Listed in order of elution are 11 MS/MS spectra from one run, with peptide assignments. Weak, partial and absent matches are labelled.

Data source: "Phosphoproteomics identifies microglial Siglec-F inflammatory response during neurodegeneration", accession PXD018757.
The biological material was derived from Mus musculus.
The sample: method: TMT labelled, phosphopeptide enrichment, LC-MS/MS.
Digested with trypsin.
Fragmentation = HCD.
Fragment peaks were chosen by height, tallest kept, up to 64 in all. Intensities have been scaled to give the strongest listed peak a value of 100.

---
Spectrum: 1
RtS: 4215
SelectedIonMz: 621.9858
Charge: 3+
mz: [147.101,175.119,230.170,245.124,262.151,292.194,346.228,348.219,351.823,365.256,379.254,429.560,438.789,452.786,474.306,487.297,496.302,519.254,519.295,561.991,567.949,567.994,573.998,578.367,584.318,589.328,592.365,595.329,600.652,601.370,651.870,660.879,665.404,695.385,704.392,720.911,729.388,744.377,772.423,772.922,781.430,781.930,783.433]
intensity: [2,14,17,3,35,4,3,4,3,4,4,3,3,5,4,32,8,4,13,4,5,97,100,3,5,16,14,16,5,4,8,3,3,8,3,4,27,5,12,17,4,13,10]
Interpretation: (tmt)-M(ox)SK(tmt)FS(ph)PIQESR
Chance of being right: 90%
Competing matches: (tmt)-M(ox)S(ph)K(tmt)FSPIQESR [5%]
Positional isomers that this scan does not fully resolve.
Identified fragments under the best match: 175.119 -> y1, 230.170 -> whole tag, 245.124 -> y2-NH3, 262.151 -> y2, 519.254 -> y4, 519.295 -> b5-H3PO4++, 589.328 -> precursor-H3PO4+++, 592.365 -> internal-SK(tmt)F, 600.652 -> precursor-CH4SO+++, 651.870 -> y9-H3PO4++, 695.385 -> y10-H3PO4++, 729.388 -> y6, 744.377 -> y10++

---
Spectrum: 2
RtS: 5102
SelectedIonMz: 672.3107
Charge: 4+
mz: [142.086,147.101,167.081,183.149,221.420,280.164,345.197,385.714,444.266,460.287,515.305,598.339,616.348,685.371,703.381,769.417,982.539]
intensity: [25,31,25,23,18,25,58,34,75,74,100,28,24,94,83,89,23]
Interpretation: (tmt)-DVATSPIS(ph)PTENNTT(ph)PPDALTR
Chance of being right: 50%
Competing matches: (tmt)-DVATSPIS(ph)PTENNT(ph)TPPDALTR [15%]; (tmt)-DVATSPIS(ph)PT(ph)ENNTTPPDALTR [10%]; (tmt)-DVATSPISPTENNT(ph)T(ph)PPDALTR [5%]
Positional isomers that this scan does not fully resolve.
Identified fragments under the best match: 345.197 -> b1, 444.266 -> b2, 460.287 -> y4, 515.305 -> b3, 598.339 -> b4-H2O, 616.348 -> b4, 685.371 -> b5-H2O, 703.381 -> b5, 769.417 -> y7, 982.539 -> b8-H3PO4

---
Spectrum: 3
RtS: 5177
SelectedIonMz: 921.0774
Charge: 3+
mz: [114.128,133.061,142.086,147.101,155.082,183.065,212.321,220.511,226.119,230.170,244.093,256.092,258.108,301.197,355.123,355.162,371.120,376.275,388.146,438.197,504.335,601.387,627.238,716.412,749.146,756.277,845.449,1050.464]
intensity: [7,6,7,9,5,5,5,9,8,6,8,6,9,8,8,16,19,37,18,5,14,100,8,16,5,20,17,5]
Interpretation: (ac)-VYEAS(ph)EETVIEEEHVT(ph)LPQK(tmt)
Chance of being right: 20%
Competing matches: (ac)-VYEASEET(ph)VIEEEHVT(ph)LPQK(tmt) [10%]; (ac)-VYEAS(ph)EET(ph)VIEEEHVTLPQK(tmt) [10%]; (ac)-VY(ph)EASEETVIEEEHVT(ph)LPQK(tmt) [5%]
Positional isomers that this scan does not fully resolve.
Identified fragments under the best match: 142.086 -> b1, 226.119 -> internal-PQ, 230.170 -> whole tag, 301.197 -> y3++, 376.275 -> y1, 504.335 -> y2, 601.387 -> y3

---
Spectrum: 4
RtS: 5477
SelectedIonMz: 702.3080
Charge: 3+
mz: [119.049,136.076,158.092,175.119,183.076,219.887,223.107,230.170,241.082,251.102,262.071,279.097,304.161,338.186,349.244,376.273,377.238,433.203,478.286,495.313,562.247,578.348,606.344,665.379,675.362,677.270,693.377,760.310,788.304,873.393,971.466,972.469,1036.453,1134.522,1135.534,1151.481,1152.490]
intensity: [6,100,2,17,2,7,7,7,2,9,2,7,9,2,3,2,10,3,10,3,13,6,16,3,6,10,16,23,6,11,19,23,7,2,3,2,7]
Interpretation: (tmt)-FTQSYDYLT(ph)DEEER
Chance of being right: 90%
Identified fragments: 136.076 -> immonium Y, 158.092 -> y1-NH3, 175.119 -> y1, 223.107 -> internal-SY-CO, 230.170 -> whole tag, 251.102 -> internal-SY, 279.097 -> internal-YD, 304.161 -> y2, 349.244 -> a1, 377.238 -> b1, 433.203 -> y3, 478.286 -> b2, 562.247 -> y4, 578.348 -> a3, 606.344 -> b3, 665.379 -> a4, 675.362 -> b4-H2O, 677.270 -> y5, 693.377 -> b4, 760.310 -> y6-H3PO4, 873.393 -> y7-H3PO4, 971.466 -> b6, 972.469 -> b6 iso1, 1036.453 -> y8-H3PO4, 1134.522 -> b7, 1135.534 -> b7 iso1, 1151.481 -> y9-H3PO4

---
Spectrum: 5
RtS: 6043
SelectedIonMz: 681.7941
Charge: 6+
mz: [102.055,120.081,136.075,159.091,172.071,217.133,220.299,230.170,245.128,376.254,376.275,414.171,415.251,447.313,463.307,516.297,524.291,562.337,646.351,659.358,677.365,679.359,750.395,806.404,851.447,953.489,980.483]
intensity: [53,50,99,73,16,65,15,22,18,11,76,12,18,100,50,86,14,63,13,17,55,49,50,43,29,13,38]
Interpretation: (tmt)-GQTYATEWS(ph)DDESGNPFGGNEANGGANPFEDDAK(tmt)
Chance of being right: 55%
Competing matches: (tmt)-GQTYATEWSDDES(ph)GNPFGGNEANGGANPFEDDAK(tmt) [35%]
Positional isomers that this scan does not fully resolve.
Identified fragments under the best match: 102.055 -> immonium E, 120.081 -> immonium F, 136.075 -> immonium Y, 159.091 -> immonium W, 172.071 -> internal-GN, 217.133 -> internal-PF-CO, 230.170 -> whole tag, 245.128 -> internal-PF, 376.275 -> y1, 415.251 -> b2, 447.313 -> y2, 516.297 -> b3, 562.337 -> y3, 659.358 -> y4-H2O, 677.365 -> y4, 679.359 -> b4, 750.395 -> b5, 806.404 -> y5, 851.447 -> b6, 953.489 -> y6, 980.483 -> b7

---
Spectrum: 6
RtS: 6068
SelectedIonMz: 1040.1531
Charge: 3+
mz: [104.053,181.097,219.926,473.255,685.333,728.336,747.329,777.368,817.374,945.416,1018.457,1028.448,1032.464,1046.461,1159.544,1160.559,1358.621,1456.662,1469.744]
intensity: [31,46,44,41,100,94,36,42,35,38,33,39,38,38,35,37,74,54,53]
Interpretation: (tmt)-GGEPDMETLILT(ph)PPPGTAGLDEEGEAGR
Chance of being right: 90%
Identified fragments: 104.053 -> immonium M, 473.255 -> b3, 685.333 -> b5, 728.336 -> y15++, 747.329 -> y7, 945.416 -> b7, 1028.448 -> b8-H2O, 1032.464 -> y10, 1046.461 -> b8, 1159.544 -> b9, 1358.621 -> y14

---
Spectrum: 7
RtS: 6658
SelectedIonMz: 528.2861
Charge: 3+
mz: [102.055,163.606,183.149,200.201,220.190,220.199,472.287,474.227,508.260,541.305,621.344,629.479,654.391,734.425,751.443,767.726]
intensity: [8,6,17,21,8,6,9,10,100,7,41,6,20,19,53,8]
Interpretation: (tmt)-YDILPLS(ph)PLSR
Chance of being right: 95%
Identified fragments: 472.287 -> y4, 508.260 -> b2, 541.305 -> y5-H3PO4, 621.344 -> b3, 654.391 -> y6-H3PO4, 734.425 -> b4, 751.443 -> y7-H3PO4

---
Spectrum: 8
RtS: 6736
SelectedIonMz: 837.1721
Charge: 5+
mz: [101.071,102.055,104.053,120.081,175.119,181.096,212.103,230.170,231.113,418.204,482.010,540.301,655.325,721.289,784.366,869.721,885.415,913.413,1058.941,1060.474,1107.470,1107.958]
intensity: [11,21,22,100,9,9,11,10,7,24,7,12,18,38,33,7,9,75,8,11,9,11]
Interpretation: (tmt)-YFDEEFTAQTITIT(ph)PPEK(tmt)YDDDGMDGMDNER
Chance of being right: 50%
Competing matches: (tmt)-YFDEEFTAQTITITPPEK(tmt)Y(ph)DDDGMDGMDNER [10%]; (tmt)-YFDEEFTAQT(ph)ITITPPEK(tmt)YDDDGMDGMDNER [10%]; (tmt)-YFDEEFTAQTIT(ph)ITPPEK(tmt)YDDDGMDGMDNER [10%]
Positional isomers that this scan does not fully resolve.
Identified fragments under the best match: 101.071 -> immonium Q, 102.055 -> immonium E, 104.053 -> immonium M, 120.081 -> immonium F, 175.119 -> y1, 230.170 -> whole tag, 418.204 -> y3, 540.301 -> b2, 655.325 -> b3, 721.289 -> y6, 784.366 -> b4, 885.415 -> a5, 913.413 -> b5, 1060.474 -> b6

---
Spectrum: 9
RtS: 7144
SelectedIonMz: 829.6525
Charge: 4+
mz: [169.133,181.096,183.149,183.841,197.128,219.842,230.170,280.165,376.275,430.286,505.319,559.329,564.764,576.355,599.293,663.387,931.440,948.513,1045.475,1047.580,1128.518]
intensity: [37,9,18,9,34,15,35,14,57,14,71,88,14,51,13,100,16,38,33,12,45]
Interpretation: (tmt)-SLEPC(cam)DNT(ph)PIIDNIT(ph)PVVDGISAEK(tmt)
Chance of being right: 90%
Identified fragments: 169.133 -> internal-PV-CO, 197.128 -> internal-PV, 230.170 -> whole tag, 280.165 -> y3-NH3++, 376.275 -> y1, 430.286 -> b2, 505.319 -> y2, 559.329 -> b3, 576.355 -> y3, 663.387 -> y4, 931.440 -> b6, 948.513 -> y7, 1045.475 -> b7, 1047.580 -> y8, 1128.518 -> b8-H3PO4

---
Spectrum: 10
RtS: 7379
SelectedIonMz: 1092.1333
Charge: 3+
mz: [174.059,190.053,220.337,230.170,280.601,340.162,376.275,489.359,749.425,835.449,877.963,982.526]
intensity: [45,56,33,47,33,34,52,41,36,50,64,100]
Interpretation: (ac)-M(ox)EDSMDMDMS(ph)PLRPQNYLFGC(cam)ELK(tmt)
Chance of being right: 15%
Competing matches: (ac)-MEDS(ph)M(ox)DMDMSPLRPQNYLFGC(cam)ELK(tmt) [10%]; (ac)-MEDS(ph)MDM(ox)DMSPLRPQNYLFGC(cam)ELK(tmt) [10%]; (ac)-MEDS(ph)MDMDM(ox)SPLRPQNYLFGC(cam)ELK(tmt) [10%]
Positional isomers that this scan does not fully resolve.
Identified fragments under the best match: 190.053 -> b1, 230.170 -> whole tag, 340.162 -> internal-PQN, 376.275 -> y1, 489.359 -> y2, 835.449 -> y5, 982.526 -> y6

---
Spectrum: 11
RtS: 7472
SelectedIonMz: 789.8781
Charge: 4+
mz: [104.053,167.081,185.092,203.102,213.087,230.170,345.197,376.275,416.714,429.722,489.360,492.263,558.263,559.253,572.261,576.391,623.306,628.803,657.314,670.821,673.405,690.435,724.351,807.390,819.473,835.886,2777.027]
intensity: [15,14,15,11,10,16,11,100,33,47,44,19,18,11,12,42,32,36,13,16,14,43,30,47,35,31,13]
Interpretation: (tmt)-DFMTT(ph)PPC(cam)ITTETISTTMENSLK(tmt)
Chance of being right: 75%
Identified fragments: 104.053 -> immonium M, 185.092 -> internal-TT-H2O, 203.102 -> internal-TT, 230.170 -> whole tag, 345.197 -> b1, 376.275 -> y1, 489.360 -> y2, 492.263 -> b2, 576.391 -> y3, 623.306 -> b3, 673.405 -> y4-NH3, 690.435 -> y4, 724.351 -> b4, 807.390 -> b5-H3PO4, 819.473 -> y5